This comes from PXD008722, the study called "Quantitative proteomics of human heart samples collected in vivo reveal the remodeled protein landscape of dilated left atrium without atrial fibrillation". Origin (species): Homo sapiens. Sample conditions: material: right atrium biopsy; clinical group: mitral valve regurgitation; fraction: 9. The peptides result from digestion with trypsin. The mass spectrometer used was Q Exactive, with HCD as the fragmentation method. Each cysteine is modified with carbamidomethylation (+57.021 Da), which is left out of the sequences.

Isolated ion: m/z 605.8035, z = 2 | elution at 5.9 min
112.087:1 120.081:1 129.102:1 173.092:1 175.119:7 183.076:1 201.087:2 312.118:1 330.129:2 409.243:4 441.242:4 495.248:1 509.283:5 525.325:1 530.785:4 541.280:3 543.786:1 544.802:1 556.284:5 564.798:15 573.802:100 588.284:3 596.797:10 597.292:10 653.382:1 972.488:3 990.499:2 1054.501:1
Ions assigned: 175.119 -> y1 +R | 441.242 -> y6++ | 541.280 -> y8++ +AE | 201.087 -> b2 +EA | 330.129 -> b3 +E | 409.243 -> y6-CH4SO++ | 509.283 -> y8-CH4SO++ | 183.076 -> b2-H2O | 312.118 -> b3-H2O | 972.488 -> b8-CH4SO | 173.092 -> a2 | 573.802 -> prec-CH4SO++ | 596.797 -> prec-H2O++ | 597.292 -> prec-NH3++ | 112.087 -> R-NH3 immonium | 120.081 -> F immonium
Proposed sequence: EAEFQKM(ox)RR (0.99)
Calculated monoisotopic mass: 1209.5924 Da
Bonds covered: 4 of 8
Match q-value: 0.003
Neutral mass: 1209.592 Da